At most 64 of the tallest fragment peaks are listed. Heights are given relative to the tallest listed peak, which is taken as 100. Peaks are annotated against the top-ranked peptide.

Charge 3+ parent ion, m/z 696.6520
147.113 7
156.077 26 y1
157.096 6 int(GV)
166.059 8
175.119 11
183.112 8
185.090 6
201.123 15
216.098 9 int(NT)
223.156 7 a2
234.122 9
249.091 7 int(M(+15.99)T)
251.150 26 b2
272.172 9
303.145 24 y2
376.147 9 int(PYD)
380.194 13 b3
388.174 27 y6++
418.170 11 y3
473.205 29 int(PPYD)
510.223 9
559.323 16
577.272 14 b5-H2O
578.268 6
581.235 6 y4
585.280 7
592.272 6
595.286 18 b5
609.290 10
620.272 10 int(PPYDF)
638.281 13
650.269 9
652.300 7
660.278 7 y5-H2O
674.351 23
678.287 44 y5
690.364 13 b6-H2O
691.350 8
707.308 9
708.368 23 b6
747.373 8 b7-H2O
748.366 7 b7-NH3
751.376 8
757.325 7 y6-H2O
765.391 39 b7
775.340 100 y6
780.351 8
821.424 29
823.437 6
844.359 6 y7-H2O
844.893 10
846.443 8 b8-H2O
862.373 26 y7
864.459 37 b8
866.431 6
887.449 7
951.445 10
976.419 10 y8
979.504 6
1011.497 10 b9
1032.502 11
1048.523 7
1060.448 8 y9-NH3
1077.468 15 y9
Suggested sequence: LHENTIGVM(+15.99)TNSPPYDFH
Chance of being right: 99%
Other possibilities: none
Modified residues: oxidation on M9; Observed mass: 2086.934 Da; Termini: one end was not made by the enzyme

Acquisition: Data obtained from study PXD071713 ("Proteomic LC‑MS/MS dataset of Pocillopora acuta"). Sample origin: Pocillopora acuta. Recorded for this sample: material: whole larvae (pool of 10); time: planula larva. Digested with trypsin. Instrument: Q Exactive HF; fragmentation: HCD.